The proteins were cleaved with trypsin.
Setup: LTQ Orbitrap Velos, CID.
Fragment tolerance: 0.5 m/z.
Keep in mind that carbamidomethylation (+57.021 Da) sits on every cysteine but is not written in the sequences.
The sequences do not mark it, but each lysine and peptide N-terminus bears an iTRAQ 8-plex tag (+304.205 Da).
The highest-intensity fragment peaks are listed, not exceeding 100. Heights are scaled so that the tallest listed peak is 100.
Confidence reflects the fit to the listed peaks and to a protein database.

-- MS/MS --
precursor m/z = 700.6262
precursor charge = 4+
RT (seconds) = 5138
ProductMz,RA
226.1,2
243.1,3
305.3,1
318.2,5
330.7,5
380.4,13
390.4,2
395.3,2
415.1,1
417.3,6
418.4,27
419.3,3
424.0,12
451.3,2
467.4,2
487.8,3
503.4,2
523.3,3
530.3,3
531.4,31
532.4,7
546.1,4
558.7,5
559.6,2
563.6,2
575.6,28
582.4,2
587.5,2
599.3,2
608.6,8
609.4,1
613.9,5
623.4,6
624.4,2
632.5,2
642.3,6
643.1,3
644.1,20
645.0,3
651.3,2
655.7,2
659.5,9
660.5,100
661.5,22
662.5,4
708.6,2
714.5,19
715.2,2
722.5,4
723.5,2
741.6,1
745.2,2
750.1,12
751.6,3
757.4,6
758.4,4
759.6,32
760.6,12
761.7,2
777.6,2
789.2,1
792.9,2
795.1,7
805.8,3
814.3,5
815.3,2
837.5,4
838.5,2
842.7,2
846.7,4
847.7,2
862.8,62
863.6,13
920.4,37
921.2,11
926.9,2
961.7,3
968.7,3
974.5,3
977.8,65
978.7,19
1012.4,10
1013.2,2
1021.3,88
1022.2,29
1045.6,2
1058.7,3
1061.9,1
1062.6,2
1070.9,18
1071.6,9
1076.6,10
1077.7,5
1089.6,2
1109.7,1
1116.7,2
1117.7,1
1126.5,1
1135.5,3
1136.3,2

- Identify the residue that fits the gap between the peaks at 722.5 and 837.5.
  The separation is 115.0, consistent with aspartate (D) at residue mass 115.0.

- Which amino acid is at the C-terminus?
  Arginine (R)

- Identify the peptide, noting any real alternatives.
  * LLEVSDDPQVLAVAAHDVGEYVR | confident, 99%

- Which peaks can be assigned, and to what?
  623.4 y5, 722.5 y6, 837.5 y7, 974.5 y8, 487.8 y8 2+, 523.3 y9 2+, 608.6 y11 2+, 644.1 y12 2+, 750.1 y14 2+, 862.8 y16 2+, 575.6 y16 3+, 920.4 y17 2+, 977.8 y18 2+, 1021.3 y19 2+, 1070.9 y20 2+, 418.4 b1, 531.4 b2, 660.5 b3, 759.6 b4, 380.4 b4 2+, 846.7 b5, 961.7 b6, 1076.6 b7, 1058.7 b7-H2O, 503.4 a2, 419.3 b1 13C, 532.4 b2 13C, 624.4 y5 13C, 661.5 b3 13C, 723.5 y6 13C, 760.6 b4 13C, 838.5 y7 13C, 847.7 b5 13C, 1077.7 b7 13C

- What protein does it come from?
  V-type proton ATPase subunit H (Atp6v1h, A0A8I5ZWI2, Rattus norvegicus), residues 397 to 419.

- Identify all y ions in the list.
  y5, y6, y7, y8, y9, y11, y12, y14, y16, y17, y18, y19 and y20.